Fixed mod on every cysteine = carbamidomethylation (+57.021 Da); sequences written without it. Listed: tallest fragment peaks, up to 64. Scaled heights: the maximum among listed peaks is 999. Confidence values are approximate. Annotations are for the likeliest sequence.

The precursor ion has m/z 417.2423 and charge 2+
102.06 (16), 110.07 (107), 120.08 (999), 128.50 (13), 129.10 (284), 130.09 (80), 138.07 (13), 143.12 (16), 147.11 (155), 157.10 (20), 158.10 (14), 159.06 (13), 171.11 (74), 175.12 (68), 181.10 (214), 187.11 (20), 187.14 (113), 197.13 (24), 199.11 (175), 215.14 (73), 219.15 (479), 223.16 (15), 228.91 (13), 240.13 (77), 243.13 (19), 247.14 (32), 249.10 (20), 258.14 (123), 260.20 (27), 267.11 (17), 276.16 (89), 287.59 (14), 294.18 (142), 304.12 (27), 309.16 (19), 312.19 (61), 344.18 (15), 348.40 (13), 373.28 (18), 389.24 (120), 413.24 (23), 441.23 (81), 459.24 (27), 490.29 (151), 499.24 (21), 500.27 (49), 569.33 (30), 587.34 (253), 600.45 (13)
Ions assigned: 102.06 -> imm. E; 120.08 -> imm. F; 129.10 -> y(1)-H2O; 130.09 -> y(1)-NH3; 147.11 -> y(1); 171.11 -> internal-PT-CO; 181.10 -> internal-PT-H2O; 187.14 -> internal-TI-CO; 197.13 -> internal-TI-H2O; 199.11 -> internal-PT; 215.14 -> internal-TI; 219.15 -> a(2); 243.13 -> internal-IE; 247.14 -> b(2); 258.14 -> y(2)-H2O; 276.16 -> y(2); 294.18 -> y(5)++; 312.19 -> internal-PTI; 344.18 -> internal-TIE; 389.24 -> y(3); 441.23 -> internal-PTIE; 490.29 -> y(4); 569.33 -> y(5)-H2O; 587.34 -> y(5)
Suggested sequence: VFPTIEK, probability 99%
Modifications: none | Molecular formula: C40H64N8O11 | Precursor error: +0.7 ppm | Intensity explained: 85% | Backbone bonds with an ion: 5 of 6 | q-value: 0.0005 | Protein: Uncharacterized protein (NCU07112, Q7S663) | Protein positions: 183-189 | Taxon: Neurospora crassa | Neutral mass: 832.470 Da | Order not fixed by the main ion series: V1-F2

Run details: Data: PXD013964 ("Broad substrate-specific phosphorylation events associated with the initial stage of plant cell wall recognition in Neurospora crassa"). Source organism: Neurospora crassa. The sample: strain: FGSC 2489; genotype: wild type; medium: Vogel's salts, pre-grown on 2% sucrose; treatment: D-xylose; dose: 2 mM; time: 2 minute. The proteins had been digested by trypsin. The data come from Q Exactive.